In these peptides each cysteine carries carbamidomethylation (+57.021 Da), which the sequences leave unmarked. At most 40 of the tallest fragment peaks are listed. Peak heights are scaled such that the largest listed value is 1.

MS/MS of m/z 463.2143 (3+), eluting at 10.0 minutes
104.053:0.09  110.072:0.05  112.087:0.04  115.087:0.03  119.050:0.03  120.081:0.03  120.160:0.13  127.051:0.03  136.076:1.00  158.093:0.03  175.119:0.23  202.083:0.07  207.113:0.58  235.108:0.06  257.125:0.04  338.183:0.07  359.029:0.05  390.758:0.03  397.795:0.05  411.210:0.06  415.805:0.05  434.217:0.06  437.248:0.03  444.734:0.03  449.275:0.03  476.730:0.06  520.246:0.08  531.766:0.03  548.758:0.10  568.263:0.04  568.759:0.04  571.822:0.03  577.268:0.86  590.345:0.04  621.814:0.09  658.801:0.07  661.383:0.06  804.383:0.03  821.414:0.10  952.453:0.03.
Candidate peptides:
#1 AYGGSMCAK[+28.0313]CVR, probable, 90%
Modifications: dimethylation on K9 | Elemental formula: C56H94N18O17S3 | Theoretical neutral mass: 1386.6206 Da | Precursor error: +0.3 ppm | Explained intensity: 82% | Bond coverage: 10 of 11 | Protein match: Large ribosomal subunit protein eL34 (Rpl34, Q9D1R9) | Taxon: Mus musculus | Observed mass: 1386.621 Da | Residues the ladder does not order: C10-V11
Marked peaks:
| m/z | ion |
|---|---|
| 104.053 | Imm-M |
| 112.087 | Imm-R-NH3 |
| 136.076 | Imm-Y |
| 158.093 | y1-NH3+ |
| 175.119 | y1+ |
| 202.083 | GGS internal |
| 207.113 | a2+ |
| 235.108 | b2+ |
| 411.210 | y6++ |
| 434.217 | y3+ |
| 476.730 | y7++ |
| 520.246 | y8++ |
| 548.758 | y9++ |
| 568.263 | y10-H2O++ |
| 568.759 | y10-NH3++ |
| 577.268 | y10++ |
| 590.345 | y4+ |
| 658.801 | y11++ |
| 661.383 | y5+ |
| 804.383 | y6-NH3+ |
| 821.414 | y6+ |
| 952.453 | y7+ |

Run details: Sample: Mus musculus. Conditions of this sample: strain: C57BL/6; material: liver; health: healthy adult male; extract: tryptic and Lys-C peptides; mix: light and heavy dimethyl-labelled liver digest 1:1. The proteins underwent trypsin digestion. Instrument of acquisition: Q Exactive.